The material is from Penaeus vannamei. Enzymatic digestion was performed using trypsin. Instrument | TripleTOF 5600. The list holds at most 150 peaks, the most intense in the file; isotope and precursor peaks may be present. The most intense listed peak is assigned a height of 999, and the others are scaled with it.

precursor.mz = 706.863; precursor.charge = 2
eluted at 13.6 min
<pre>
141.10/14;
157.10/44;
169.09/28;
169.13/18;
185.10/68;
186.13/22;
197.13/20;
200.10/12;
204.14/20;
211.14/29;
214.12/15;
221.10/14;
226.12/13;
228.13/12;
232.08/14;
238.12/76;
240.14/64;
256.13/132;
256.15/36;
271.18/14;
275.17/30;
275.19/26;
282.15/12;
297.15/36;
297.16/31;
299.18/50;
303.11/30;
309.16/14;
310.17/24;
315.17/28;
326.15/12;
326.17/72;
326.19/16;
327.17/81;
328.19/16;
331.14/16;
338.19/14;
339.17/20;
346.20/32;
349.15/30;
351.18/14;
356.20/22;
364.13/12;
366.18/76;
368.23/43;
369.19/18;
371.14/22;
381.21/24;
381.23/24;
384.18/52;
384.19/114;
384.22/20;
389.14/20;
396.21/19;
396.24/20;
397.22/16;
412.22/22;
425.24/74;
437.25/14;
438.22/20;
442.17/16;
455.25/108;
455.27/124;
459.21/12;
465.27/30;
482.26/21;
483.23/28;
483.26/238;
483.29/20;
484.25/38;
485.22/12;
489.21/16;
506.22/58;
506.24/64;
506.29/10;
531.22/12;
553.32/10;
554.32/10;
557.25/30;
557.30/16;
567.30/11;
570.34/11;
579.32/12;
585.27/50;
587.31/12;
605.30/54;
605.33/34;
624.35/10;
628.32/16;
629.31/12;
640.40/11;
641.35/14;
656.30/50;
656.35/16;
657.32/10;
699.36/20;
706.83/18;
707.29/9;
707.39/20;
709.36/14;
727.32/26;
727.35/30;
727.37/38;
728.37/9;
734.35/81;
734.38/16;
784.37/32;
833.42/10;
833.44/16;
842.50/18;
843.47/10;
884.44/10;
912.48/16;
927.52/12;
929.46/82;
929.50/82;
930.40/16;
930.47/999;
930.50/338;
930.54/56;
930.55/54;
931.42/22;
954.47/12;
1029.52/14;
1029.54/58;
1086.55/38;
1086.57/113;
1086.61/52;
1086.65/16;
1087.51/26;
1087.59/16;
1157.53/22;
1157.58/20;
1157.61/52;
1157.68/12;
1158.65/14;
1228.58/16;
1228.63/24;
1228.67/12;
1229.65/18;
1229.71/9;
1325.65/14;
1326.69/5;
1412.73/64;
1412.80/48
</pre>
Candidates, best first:
- SPAAGVPVEVC[Carbamidomethyl]AAGK (0.99)
Molecular formula: C60H101N17O20S
Theoretical neutral mass: 1411.7129 Da
Intensity explained: 49%
Organism: Penaeus vannamei
Cleavage: one end was not made by the enzyme
Peak assignments:
157.10: a2
169.13: internal VP-CO
185.10: b2
197.13: internal VP
200.10: internal AAG
204.14: y2
228.13: a3
238.12: b3-H2O
240.14: internal PAA
256.13: b3
275.17: y3
303.11: internal C[Carbamidomethyl]AA
309.16: b4-H2O
326.17: internal PVE
327.17: b4
331.14: internal VC[Carbamidomethyl]A
346.20: y4
366.18: b5-H2O
384.19: b5
425.24: internal VPVE
483.26: b6
489.21: y5-NH3
506.24: y5
579.32: y12++
585.27: internal PVEVC[Carbamidomethyl]
605.30: y6
734.35: y7
833.42: y8
912.48: y9-H2O
930.47: y9
1029.54: y10
1086.57: y11
1157.61: y12
1228.63: y13
1412.73: precursor